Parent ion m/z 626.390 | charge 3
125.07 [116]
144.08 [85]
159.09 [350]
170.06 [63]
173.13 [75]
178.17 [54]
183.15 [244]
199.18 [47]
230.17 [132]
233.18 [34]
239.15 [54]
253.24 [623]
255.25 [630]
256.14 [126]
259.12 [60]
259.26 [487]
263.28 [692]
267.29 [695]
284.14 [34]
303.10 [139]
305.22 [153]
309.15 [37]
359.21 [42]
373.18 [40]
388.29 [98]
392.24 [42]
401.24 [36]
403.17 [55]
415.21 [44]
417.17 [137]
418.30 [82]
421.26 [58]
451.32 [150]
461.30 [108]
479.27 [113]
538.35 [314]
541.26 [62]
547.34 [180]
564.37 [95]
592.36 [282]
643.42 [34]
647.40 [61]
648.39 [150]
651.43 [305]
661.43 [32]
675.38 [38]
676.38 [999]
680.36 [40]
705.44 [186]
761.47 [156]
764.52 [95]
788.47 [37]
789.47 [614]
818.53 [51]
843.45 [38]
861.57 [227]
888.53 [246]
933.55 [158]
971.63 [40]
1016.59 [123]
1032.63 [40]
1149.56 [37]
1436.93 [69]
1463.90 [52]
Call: (+304.21)-LEEIVQPIISK(+304.21)
Confidence: 99%
Also possible: none in contention
PTMs: a TMTpro tag on the N-terminus and a TMTpro tag on K11 | Theoretical neutral mass: 1876.1530 Da | Backbone bonds with an ion: 10 of 10 | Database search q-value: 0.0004 | Peptide ends: one end was not made by the enzyme
Interpreted peaks: 451.32 [y1], 538.35 [y2], 651.43 [y3], 764.52 [y4], 861.57 [y5], 418.30 [b1], 547.34 [b2], 676.38 [b3], 789.47 [b4], 888.53 [b5], 1016.59 [b6], 648.39 [a3], 761.47 [a4], 305.22 [cleaved tag]

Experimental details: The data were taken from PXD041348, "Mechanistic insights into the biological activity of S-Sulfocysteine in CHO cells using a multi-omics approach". The specimen is from Cricetulus griseus. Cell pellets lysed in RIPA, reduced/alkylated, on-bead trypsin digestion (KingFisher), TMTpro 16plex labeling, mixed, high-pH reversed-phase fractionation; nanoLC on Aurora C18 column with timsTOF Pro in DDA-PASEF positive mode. Recorded for this sample: run type: fraction series; strain: CHO-K1 GS; material: cells; extract: tryptic peptides, high pH reversed-phase fraction; fraction: fraction 3. Proteins were cut into peptides with trypsin. Acquisition was done on timsTOF Pro.